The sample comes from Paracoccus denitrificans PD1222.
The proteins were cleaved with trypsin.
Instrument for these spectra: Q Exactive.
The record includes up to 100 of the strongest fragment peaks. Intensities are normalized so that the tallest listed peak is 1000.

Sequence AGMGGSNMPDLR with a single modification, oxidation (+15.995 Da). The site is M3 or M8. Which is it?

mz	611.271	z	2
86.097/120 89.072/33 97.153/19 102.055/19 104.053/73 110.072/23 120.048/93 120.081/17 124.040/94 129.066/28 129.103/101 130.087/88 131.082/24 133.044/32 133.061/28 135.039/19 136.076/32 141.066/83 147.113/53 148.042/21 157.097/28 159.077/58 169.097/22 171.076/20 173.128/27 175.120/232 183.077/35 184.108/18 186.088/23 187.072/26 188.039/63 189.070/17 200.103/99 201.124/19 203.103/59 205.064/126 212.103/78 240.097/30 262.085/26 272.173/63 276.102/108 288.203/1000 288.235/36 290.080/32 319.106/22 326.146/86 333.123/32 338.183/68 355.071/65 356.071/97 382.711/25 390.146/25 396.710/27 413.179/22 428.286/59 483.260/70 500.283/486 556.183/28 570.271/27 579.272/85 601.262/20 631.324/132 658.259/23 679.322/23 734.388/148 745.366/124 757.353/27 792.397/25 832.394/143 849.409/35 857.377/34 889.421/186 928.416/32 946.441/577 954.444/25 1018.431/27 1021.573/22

What is seen for y7 at 832.394, y8 at 889.421 and y9 at 946.441 fits M3 and does not fit M8. With the modification at M3, the peptide reads AGM[Oxidation]GGSNMPDLR.

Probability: 0.99
Fragment annotation: 175.120 y1, 288.203 y2, 500.283 y4, 631.324 y5, 745.366 y6, 832.394 y7, 889.421 y8, 946.441 y9, 129.066 b2, 276.102 b3, 333.123 b4, 390.146 b5, 483.260 y4-NH3, 212.103 b3-CH4SO, 326.146 b5-CH4SO, 413.179 b6-CH4SO, 658.259 b8-CH4SO, 579.272 p-CH4SO²⁺, 205.064 internal GM[Oxidation], 262.085 internal GM[Oxidation]G, 319.106 internal GM[Oxidation]GG, 86.097 immonium L/I, 104.053 immonium M